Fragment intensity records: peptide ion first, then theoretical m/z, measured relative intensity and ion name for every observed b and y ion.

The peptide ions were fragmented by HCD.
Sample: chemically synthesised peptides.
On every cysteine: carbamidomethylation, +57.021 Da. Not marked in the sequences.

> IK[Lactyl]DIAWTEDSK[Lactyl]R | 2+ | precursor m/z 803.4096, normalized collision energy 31
(175.12,17) [y1] (314.21,49) [b2] (375.24,2) [y2] (400.22,1) [b6++]
(429.23,100) [b3] (462.27,19) [y3] (515.27,1) [b8++] (542.32,13) [b4]
(577.29,11) [y4] (613.36,5) [b5] (706.34,9) [y5] (746.87,1) [y11++]
(799.43,2) [b6] (807.38,44) [y6] (900.48,1) [b7] (993.46,59) [y7]
(1029.53,1) [b8] (1064.50,53) [y8] (1144.55,1) [b9] (1177.58,19) [y9]
(1292.61,58) [y10] (1492.73,3) [y11]

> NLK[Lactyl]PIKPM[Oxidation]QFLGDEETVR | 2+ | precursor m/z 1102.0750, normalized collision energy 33
(175.12,17) [y1] (228.13,18) [b2] (274.19,5) [y2] (375.24,13) [y3]
(428.25,100) [b3] (504.28,14) [y4] (525.30,5) [b4] (633.32,52) [y5]
(638.39,4) [b5] (719.34,13) [y12++] (748.35,5) [y6] (766.48,8) [b6]
(783.39,18) [y13++] (805.37,27) [y7] (888.45,38) [y15++] (918.45,16) [y8]
(988.51,12) [y16++] (1045.05,2) [y17++] (1065.52,17) [y9] (1193.58,12) [y10]
(1340.62,3) [y11] (1437.67,79) [y12] (1565.76,9) [y13] (1570.83,3) [b13]
(1678.85,4) [y14] (1775.90,22) [y15]

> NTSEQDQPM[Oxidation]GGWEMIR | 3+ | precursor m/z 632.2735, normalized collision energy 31
(175.12,100) [y1] (216.10,62) [b2] (288.20,20) [y2] (303.13,9) [b3]
(396.20,10) [y6++] (419.24,25) [y3] (432.17,5) [b4] (498.23,7) [y8++]
(546.75,72) [y9++] (548.29,28) [y4] (560.23,12) [b5] (675.26,10) [b6]
(734.37,41) [y5] (791.39,24) [y6] (803.32,10) [b7] (848.41,93) [y7]
(995.44,12) [y8] (1092.50,75) [y9] (1220.56,6) [y10] (1335.58,5) [y11]

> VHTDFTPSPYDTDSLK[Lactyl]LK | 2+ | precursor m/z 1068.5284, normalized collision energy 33
(147.11,9) [y1] (237.13,100) [b2] (260.20,12) [y2] (338.18,24) [b3]
(453.21,21) [b4] (460.31,19) [y3] (573.40,5) [y4] (600.28,17) [b5]
(626.33,2) [y10++] (660.43,23) [y5] (701.33,21) [b6] (718.37,1) [y12++]
(775.46,6) [y6] (876.50,16) [y7] (885.41,5) [b8] (991.53,9) [y8]
(1018.99,5) [y17++] (1145.53,2) [b10] (1154.59,3) [y9] (1251.65,28) [y10]
(1260.55,4) [b11] (1338.68,7) [y11] (1435.73,65) [y12] (1476.63,2) [b13]
(1536.78,11) [y13] (1563.66,3) [b14] (1676.74,4) [b15] (1683.85,5) [y14]
(1798.87,5) [y15] (1876.86,2) [b16] (1899.92,8) [y16]

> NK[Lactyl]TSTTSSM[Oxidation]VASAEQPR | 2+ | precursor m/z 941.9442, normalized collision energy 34
(175.12,8) [y1] (272.17,28) [y2] (315.17,100) [b2] (400.23,18) [y3]
(416.21,27) [b3] (503.25,3) [b4] (529.27,8) [y4] (600.31,10) [y5]
(687.34,29) [y6] (758.38,37) [y7] (857.45,14) [y8] (1004.48,8) [y9]
(1091.52,12) [y10] (1178.55,15) [y11] (1279.59,11) [y12] (1380.64,7) [y13]
(1467.67,16) [y14] (1568.72,14) [y15]

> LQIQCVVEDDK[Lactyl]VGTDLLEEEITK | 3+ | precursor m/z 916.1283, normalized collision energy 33
(147.11,18) [y1] (242.15,91) [b2] (248.16,32) [y2] (355.23,17) [b3]
(361.24,18) [y3] (483.29,12) [b4] (490.29,28) [y4] (619.33,31) [y5]
(748.37,50) [y6] (861.46,38) [y7] (974.54,27) [y8] (1000.01,5) [b17++]
(1089.57,25) [y9] (1190.62,16) [y10] (1247.64,100) [y11] (1346.70,24) [y12]

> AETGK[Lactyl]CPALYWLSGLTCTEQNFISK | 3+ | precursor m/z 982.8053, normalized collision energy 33
(147.11,31) [y1] (201.09,21) [b2] (234.14,100) [y2] (302.13,10) [b3]
(347.23,43) [y3] (359.16,6) [b4] (494.30,34) [y4] (559.27,34) [b5]
(608.34,36) [y5] (699.34,3) [y12++] (736.40,44) [y6] (865.44,40) [y7]
(966.49,70) [y8] (973.97,6) [y16++] (1194.57,4) [y20++] (1349.62,4) [b11]
(1397.67,22) [y12]

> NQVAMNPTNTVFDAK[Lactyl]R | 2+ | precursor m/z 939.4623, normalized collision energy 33
(175.12,15) [y1] (243.11,85) [b2] (342.18,50) [b3] (375.24,4) [y2]
(413.21,27) [b4] (446.27,39) [y3] (544.25,3) [b5] (561.30,9) [y4]
(610.82,2) [y10++] (658.30,2) [b6] (708.37,17) [y5] (807.44,9) [y6]
(908.48,11) [y7] (1022.53,10) [y8] (1123.57,8) [y9] (1220.63,100) [y10]
(1317.63,6) [b12] (1334.67,39) [y11] (1465.71,25) [y12] (1503.69,1) [b14]
(1536.75,31) [y13] (1635.82,9) [y14]

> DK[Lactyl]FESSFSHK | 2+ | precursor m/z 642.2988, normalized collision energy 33
(147.11,33) [y1] (284.17,22) [y2] (316.15,77) [b2] (371.20,20) [y3]
(463.22,21) [b3] (518.27,9) [y4] (605.30,7) [y5] (692.34,46) [y6]
(821.38,42) [y7] (968.45,100) [y8]

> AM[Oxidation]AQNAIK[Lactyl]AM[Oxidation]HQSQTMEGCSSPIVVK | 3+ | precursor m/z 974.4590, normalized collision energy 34
(147.11,37) [y1] (219.08,100) [b2] (290.12,34) [b3] (555.39,52) [y5]
(603.26,39) [b6]

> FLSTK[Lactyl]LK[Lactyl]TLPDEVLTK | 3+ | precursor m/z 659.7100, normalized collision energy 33
(147.11,38) [y1] (248.16,9) [y2] (261.16,19) [b2] (348.19,6) [b3]
(361.24,17) [y3] (401.22,27) [y7++] (460.31,6) [y4] (589.36,12) [y5]
(649.36,9) [b5] (704.38,12) [y6] (762.44,9) [b6] (801.44,100) [y7]
(914.52,11) [y8] (915.53,6) [y15++] (1015.57,19) [y9] (1215.68,5) [y10]